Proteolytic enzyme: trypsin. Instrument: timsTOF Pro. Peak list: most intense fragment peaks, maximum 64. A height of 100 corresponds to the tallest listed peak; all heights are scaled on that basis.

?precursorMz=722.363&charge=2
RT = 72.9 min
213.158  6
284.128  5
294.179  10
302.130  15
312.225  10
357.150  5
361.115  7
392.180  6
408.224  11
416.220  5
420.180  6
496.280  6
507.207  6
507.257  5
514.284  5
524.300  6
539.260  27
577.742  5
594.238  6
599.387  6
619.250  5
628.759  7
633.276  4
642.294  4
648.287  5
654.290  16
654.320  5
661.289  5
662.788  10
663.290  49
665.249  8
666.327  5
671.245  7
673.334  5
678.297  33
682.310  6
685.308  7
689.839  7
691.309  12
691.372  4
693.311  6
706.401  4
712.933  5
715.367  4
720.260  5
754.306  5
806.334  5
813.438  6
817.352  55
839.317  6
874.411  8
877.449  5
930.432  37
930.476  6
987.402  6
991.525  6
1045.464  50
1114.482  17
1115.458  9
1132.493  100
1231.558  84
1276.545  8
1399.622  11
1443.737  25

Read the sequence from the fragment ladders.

The 2+ precursor at m/z 722.363 corresponds to a neutral mass of 1442.711 Da.

y ladder, starting at 19.018 for water plus a proton, read from the C-terminus:
y2 294.179: +275.161 = a gap (could be F + K, in either order)
y3 408.224: +114.045 = N
y4 539.260: +131.036 = M
y5 654.290: +115.030 = D
y6 817.352: +163.062 = Y
y7 930.432: +113.080 = L/I
y8 1045.464: +115.032 = D
y9 1132.493: +87.029 = S
y10 1231.558: +99.065 = V
Last y ion to whole peptide (MH+): 212.16 = a gap (could be L/I + V, in either order)

b-ion series, N-terminus onward, starting at 1.007 (a proton):
b2 213.158: +212.151 = a gap (could be L/I + V, in either order)
b3 312.225: +99.067 = V
b5 514.284: +202.059 = a gap (could be A + M, or D + S, in either order)

Result: {212.151}VSDLYDMN{275.161}, incomplete where a mass is shown. L stands for leucine or isoleucine, which have the same mass.

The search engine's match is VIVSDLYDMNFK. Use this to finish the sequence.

VI weighs 212.152, for the gap of 212.151.
FK weighs 275.163, for the gap of 275.161.
Total: 1442.712 Da calculated, 1442.711 Da from the precursor.

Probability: 0.99
Annotation: 1132.493: y9, 1231.558: y10, 817.352: y6, 1045.464: y8, 930.432: y7, 539.260: y4, 1114.482: y9-H2O, 654.290: y5, 302.130: VSD internal, 408.224: y3, 294.179: y2, 312.225: b3, 1115.458: y9-NH3, 361.115: DMN internal, 507.207: DLYD internal, 392.180: DLY internal, 496.280: b5-H2O, 213.158: b2, 514.284: b5